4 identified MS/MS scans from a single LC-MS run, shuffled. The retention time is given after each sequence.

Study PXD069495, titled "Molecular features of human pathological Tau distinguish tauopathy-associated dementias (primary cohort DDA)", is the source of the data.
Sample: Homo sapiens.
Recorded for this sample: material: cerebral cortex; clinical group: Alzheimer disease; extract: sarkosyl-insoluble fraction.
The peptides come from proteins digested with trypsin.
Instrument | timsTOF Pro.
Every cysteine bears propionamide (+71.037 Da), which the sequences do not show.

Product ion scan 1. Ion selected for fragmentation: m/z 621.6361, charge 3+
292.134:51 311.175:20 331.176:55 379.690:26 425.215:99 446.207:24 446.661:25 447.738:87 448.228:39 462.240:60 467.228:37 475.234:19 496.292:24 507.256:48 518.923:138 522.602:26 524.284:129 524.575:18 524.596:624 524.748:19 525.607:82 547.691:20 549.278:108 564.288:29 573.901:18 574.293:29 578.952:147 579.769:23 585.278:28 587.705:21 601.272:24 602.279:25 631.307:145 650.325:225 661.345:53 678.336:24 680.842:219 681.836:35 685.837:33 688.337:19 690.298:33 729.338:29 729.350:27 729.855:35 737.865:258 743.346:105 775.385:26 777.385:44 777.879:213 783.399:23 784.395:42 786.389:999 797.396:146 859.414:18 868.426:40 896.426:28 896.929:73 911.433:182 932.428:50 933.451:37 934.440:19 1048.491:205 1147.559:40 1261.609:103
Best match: AGYPNVNVHNFTTSWR [0.99]
Marked peaks:
b3: 292.13
PNVN internal: 425.22
y3: 448.23
PNVNV internal: 524.28
y13 3+: 524.60
y8 2+: 524.75
y4: 549.28
y9 2+: 574.29
y14 3+: 578.95
b6-NH3: 585.28
y10 2+: 631.31
y5: 650.33
PNVNVH internal: 661.35
y11 2+: 680.84
y12-NH3 2+: 729.35
y12-NH3 2+ M+1: 729.86
y12 2+: 737.87
b14-NH3 2+: 743.35
y13-H2O 2+: 777.39
y13-NH3 2+: 777.88
y13 2+: 786.39
y6: 797.40
y14-NH3 2+: 859.41
y15 2+: 896.43
y7: 911.43
b9-H2O: 934.44
y8: 1048.49
y9: 1147.56
y10: 1261.61
Eluted at 60.0 min

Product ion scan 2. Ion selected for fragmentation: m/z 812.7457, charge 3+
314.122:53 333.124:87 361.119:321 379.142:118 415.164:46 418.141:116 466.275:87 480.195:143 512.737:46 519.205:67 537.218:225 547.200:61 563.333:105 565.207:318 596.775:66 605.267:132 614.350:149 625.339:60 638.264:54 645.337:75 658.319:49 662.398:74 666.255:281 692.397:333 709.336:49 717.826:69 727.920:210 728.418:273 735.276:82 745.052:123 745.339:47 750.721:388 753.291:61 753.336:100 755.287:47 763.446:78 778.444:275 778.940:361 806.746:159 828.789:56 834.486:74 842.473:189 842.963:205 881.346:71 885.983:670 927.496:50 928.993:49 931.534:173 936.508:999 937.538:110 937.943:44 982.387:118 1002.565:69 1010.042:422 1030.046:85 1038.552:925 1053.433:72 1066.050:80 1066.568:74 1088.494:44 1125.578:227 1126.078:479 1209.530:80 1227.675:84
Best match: GECGFTSQTARPQAPATVGLAFR [0.99]
Marked peaks:
a3: 333.12
b3: 361.12
CGF internal: 379.14
b4: 418.14
y9 2+: 466.28
b5-H2O: 547.20
y5: 563.33
b5: 565.21
b11 2+: 605.27
y12 2+: 614.35
a6: 638.26
y6: 662.40
b6: 666.26
y13 2+: 692.40
b13 2+: 717.83
y14 2+: 727.92
y14 2+ M+1: 728.42
b7-H2O: 735.28
y21 3+: 750.72
b7: 753.29
b14 2+: 753.34
y7: 763.45
y15 2+: 778.44
y15 2+ M+1: 778.94
parent-H2O 3+: 806.75
y8: 834.49
y16 2+: 842.47
b8: 881.35
y17 2+: 885.98
y18-H2O 2+: 927.50
y9: 931.53
y18 2+: 936.51
b9: 982.39
y10: 1002.57
y19 2+: 1010.04
y20-NH3 2+: 1030.05
y20 2+: 1038.55
b10: 1053.43
y21 2+: 1125.58
y21 2+ M+1: 1126.08
b11: 1209.53
y12: 1227.68
Eluted at 60.2 min

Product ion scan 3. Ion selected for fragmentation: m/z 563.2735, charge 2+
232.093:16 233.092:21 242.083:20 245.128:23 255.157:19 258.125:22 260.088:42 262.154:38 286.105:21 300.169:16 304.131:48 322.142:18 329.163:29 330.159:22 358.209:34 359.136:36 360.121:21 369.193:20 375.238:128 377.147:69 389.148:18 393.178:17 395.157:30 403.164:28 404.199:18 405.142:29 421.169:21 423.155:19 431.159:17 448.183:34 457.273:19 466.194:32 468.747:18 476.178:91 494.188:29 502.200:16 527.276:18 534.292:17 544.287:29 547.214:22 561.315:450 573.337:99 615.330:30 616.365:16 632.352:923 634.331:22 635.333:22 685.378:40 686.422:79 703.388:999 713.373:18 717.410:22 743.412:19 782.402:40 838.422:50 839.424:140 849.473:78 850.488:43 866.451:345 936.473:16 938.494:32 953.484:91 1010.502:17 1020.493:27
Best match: DGSYAAWLSR [0.99]
Marked peaks:
a3: 232.09
y2-NH3: 245.13
AW internal: 258.13
b3: 260.09
y2: 262.15
WL internal: 300.17
SYA-H2O internal: 304.13
SYA internal: 322.14
AAW internal: 329.16
y3-NH3: 358.21
y3: 375.24
SYAA internal: 393.18
a4: 395.16
b4-H2O: 405.14
b4: 423.16
a5: 466.19
b5-H2O: 476.18
b5: 494.19
y4-NH3: 544.29
b6-H2O: 547.21
y4: 561.32
y5-NH3: 615.33
y5: 632.35
y6-H2O: 685.38
y6: 703.39
y7: 866.45
y8: 953.48
y9: 1010.50
Eluted at 57.1 min

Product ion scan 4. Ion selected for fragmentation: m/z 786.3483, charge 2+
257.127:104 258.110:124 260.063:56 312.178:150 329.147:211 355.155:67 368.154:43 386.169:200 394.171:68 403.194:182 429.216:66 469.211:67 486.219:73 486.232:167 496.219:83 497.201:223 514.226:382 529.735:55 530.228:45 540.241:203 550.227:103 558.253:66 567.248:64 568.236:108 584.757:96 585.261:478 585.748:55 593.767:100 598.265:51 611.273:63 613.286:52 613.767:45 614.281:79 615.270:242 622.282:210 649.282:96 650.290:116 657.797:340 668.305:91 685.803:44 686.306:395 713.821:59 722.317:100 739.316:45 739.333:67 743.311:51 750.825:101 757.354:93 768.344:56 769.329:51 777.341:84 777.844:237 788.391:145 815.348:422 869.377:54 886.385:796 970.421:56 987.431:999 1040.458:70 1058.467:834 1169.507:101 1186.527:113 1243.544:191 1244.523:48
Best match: AGEAGQATAEAECHR [0.99]
Marked peaks:
b3: 258.11
y2: 312.18
b4: 329.15
b5-H2O: 368.15
b5: 386.17
y3: 486.22
a6: 486.23
b6-H2O: 496.22
b6-NH3: 497.20
b6: 514.23
y9 2+: 529.74
b7-H2O: 567.25
b7-NH3: 568.24
y10-H2O 2+: 584.76
b7: 585.26
y10 2+: 593.77
y11-NH3 2+: 613.77
y4: 615.27
y11 2+: 622.28
y12-NH3 2+: 649.28
y12 2+: 657.80
b8-H2O: 668.31
b8: 686.31
y13 2+: 722.32
b9-H2O: 739.33
y14 2+: 750.83
b9: 757.35
parent-H2O 2+: 777.34
parent-NH3 2+: 777.84
y6: 815.35
b10-NH3: 869.38
b10: 886.39
y8-NH3: 970.42
y8: 987.43
y9-H2O: 1040.46
y9: 1058.47
y10-NH3: 1169.51
y10: 1186.53
y11: 1243.54
Eluted at 19.5 min